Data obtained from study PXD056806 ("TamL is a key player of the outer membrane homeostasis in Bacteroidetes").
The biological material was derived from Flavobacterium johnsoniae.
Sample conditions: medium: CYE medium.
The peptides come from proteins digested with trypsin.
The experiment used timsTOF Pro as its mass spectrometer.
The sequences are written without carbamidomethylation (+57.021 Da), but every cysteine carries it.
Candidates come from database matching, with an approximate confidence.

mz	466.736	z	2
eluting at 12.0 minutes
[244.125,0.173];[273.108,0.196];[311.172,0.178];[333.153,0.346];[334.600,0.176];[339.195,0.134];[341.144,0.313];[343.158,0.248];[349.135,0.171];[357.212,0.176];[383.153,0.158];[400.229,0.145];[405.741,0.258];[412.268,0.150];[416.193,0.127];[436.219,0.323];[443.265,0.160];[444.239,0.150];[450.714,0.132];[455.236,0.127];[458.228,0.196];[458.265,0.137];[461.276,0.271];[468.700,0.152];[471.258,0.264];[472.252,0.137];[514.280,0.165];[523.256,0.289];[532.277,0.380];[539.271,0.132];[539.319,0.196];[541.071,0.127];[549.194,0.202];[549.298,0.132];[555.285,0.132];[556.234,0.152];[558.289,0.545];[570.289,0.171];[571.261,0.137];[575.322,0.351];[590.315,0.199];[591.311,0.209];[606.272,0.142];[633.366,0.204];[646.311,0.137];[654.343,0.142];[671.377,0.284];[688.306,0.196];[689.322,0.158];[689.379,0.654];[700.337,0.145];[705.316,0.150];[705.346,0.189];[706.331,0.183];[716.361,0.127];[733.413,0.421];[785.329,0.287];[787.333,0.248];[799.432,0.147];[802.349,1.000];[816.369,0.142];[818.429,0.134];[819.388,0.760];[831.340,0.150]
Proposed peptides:
1. INDKLSQD, very high
Elemental formula: C38H65N11O16; Theoretical neutral mass: 931.4611 Da; Backbone bonds with an ion: 7 of 7; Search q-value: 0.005; Residues whose order the peaks leave open: none
Explained peaks:
[244.125,0.173] (none);[273.108,0.196] (none);[311.172,0.178] (none);[333.153,0.346] (none);[334.600,0.176] (none);[339.195,0.134] (none);[341.144,0.313] (none);[343.158,0.248] (b3);[349.135,0.171] (y3);[357.212,0.176] (DKL internal);[383.153,0.158] (none);[400.229,0.145] (none);[405.741,0.258] (none);[412.268,0.150] (none);[416.193,0.127] (none);[436.219,0.323] (none);[443.265,0.160] (a4);[444.239,0.150] (none);[450.714,0.132] (none);[455.236,0.127] (none);[458.228,0.196] (p-NH3 2+);[458.265,0.137] (none);[461.276,0.271] (none);[468.700,0.152] (none);[471.258,0.264] (b4);[472.252,0.137] (none);[514.280,0.165] (none);[523.256,0.289] (none);[532.277,0.380] (none);[539.271,0.132] (none);[539.319,0.196] (none);[541.071,0.127] (none);[549.194,0.202] (none);[549.298,0.132] (none);[555.285,0.132] (none);[556.234,0.152] (none);[558.289,0.545] (none);[570.289,0.171] (none);[571.261,0.137] (none);[575.322,0.351] (none);[590.315,0.199] (y5);[591.311,0.209] (none);[606.272,0.142] (none);[633.366,0.204] (none);[646.311,0.137] (none);[654.343,0.142] (b6-NH3);[671.377,0.284] (b6);[688.306,0.196] (y6-NH3);[689.322,0.158] (none);[689.379,0.654] (none);[700.337,0.145] (none);[705.316,0.150] (none);[705.346,0.189] (y6);[706.331,0.183] (none);[716.361,0.127] (none);[733.413,0.421] (none);[785.329,0.287] (none);[787.333,0.248] (none);[799.432,0.147] (b7);[802.349,1.000] (y7-NH3);[816.369,0.142] (none);[818.429,0.134] (none);[819.388,0.760] (y7);[831.340,0.150] (none)